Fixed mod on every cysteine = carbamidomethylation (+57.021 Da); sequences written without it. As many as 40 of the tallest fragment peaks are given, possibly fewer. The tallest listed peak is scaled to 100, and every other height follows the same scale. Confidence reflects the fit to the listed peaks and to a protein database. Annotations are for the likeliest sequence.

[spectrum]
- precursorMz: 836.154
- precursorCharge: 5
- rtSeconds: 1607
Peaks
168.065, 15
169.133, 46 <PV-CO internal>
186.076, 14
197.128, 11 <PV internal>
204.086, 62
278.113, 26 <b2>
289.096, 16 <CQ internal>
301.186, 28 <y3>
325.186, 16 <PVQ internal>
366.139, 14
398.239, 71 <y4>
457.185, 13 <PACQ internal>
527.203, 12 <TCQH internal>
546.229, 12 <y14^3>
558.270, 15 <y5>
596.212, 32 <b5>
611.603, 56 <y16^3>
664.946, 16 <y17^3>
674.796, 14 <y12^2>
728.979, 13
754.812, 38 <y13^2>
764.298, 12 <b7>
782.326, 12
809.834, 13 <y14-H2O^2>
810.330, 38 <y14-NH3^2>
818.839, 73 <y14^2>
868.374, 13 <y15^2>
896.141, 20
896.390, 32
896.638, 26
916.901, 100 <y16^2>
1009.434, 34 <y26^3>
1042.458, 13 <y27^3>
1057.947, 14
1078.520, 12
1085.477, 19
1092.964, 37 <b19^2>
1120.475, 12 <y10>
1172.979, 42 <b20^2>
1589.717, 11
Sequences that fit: {"YNSCAPACQVTCQHPEPLACPVQCVEGCHAHCPPGK": "very likely"}
Mods: only the fixed ones
Formula: C171H262N54O55S7
Monoisotopic mass: 4175.7410 Da
Share of listed intensity explained: 75%
Cleavages seen: 15 of 35
Precursor neutral mass: 4175.734 Da
Stretches of unproven order: Y1-N2, S3-A5, P6-A7, C8-Q9, T11-A19, V25-E26, G27-H31, P34-K36

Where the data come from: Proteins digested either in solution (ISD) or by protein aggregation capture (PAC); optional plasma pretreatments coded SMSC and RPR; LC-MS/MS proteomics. Cleavage enzyme: trypsin. Fragmentation method: HCD.